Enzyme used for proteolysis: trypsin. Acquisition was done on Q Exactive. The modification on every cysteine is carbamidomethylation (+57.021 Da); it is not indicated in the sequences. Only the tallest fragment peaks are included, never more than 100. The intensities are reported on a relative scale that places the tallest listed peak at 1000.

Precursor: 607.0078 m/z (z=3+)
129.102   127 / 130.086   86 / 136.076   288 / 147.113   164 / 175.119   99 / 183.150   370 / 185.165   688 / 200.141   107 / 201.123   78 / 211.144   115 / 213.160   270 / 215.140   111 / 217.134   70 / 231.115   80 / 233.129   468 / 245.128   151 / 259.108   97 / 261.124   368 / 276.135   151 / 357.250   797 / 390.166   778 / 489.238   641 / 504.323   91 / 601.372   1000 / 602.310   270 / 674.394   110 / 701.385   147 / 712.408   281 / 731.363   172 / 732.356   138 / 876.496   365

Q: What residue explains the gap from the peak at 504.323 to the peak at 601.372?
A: The gap equals 97.049 and corresponds to proline (P), which has a residue mass of 97.053.

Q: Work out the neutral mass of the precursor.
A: From (m/z − 1.00728) × 3 we get 1818.002 Da.

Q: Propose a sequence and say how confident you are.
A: VLPYEVIEFQPFPIK (99%)

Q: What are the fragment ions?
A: 129.10 = y1-H2O; 130.09 = y1-NH3; 136.08 = Y immonium; 147.11 = y1; 183.15 = int. LP-CO; 185.17 = a2; 211.14 = int. LP; 213.16 = b2; 217.13 = int. PF-CO; 233.13 = int. PY-CO; 245.13 = int. PF; 261.12 = int. PY; 276.14 = int. FQ; 357.25 = y3; 390.17 = int. PYE; 489.24 = int. PYEV; 504.32 = y4; 601.37 = y5; 701.39 = b6; 712.41 = y6-NH3; 731.36 = int. PYEVIE; 876.50 = y7

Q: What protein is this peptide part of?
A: Heat shock protein belonging to the HSP70 family (HSP70_1, B8BQL0, Thalassiosira pseudonana), residues 416 to 430.

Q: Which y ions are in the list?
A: y1, y3, y4, y5 and y7.

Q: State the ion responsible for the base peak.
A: The peak at m/z 601.372 is y5: the last 5 residues (PFPIK), charge 1+.

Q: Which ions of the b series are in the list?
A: b2 and b6.